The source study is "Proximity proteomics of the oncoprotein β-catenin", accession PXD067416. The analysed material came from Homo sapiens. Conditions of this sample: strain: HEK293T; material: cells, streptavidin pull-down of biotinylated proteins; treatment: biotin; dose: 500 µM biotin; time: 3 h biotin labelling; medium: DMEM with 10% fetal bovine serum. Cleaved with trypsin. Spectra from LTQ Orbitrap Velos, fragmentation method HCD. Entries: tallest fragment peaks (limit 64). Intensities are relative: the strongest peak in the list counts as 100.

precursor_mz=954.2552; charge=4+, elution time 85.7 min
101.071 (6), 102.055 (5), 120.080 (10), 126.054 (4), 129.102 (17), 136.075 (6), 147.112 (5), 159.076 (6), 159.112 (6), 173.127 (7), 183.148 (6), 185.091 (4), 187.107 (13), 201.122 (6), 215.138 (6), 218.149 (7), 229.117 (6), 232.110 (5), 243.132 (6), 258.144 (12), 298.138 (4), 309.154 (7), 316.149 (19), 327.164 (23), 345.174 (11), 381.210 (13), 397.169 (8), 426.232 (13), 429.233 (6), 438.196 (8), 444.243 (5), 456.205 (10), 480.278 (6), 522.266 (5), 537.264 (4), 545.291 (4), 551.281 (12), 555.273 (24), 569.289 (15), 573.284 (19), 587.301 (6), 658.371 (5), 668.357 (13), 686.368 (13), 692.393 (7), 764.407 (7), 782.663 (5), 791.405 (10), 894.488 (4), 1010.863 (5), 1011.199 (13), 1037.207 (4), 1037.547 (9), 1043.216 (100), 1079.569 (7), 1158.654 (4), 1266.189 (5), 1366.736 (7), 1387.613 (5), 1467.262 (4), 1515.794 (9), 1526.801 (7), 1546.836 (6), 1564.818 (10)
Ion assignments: 101.07: Q immonium, 102.06: E immonium, 129.10: y1-H2O, 136.08: Y immonium, 147.11: y1, 159.08: b2, 159.11: internal VS-CO, 185.09: internal PS, 187.11: internal VS, 201.12: y2-NH3, 215.14: internal LT, 218.15: y2, 229.12: internal VE, 243.13: internal EI, 258.14: b3, 298.14: internal SVE-H2O, 316.15: internal SVE, 327.16: b4-H2O, 345.17: b4, 381.21: y3, 397.17: internal PPSD, 426.23: b5-H2O, 429.23: internal SVEI, 444.24: b5, 480.28: y4, 545.29: a6, 555.27: b6-H2O, 573.28: b6, 658.37: a7, 668.36: b7-H2O, 686.37: b7, 894.49: y8, 1010.86: y28 3+, 1011.20: y28 3+ isotope, 1043.22: y29 3+, 1079.57: y10, 1266.19: y23 2+, 1467.26: y27 2+, 1515.79: y28 2+, 1546.84: y14
Leading candidate: TGVSVEIPPSDSISETVILRGEPEKLGQALTEVYAK isolated at M+1 0.40; or anything else 0.60
Measured neutral mass: 3812.992 Da (M+1 peak)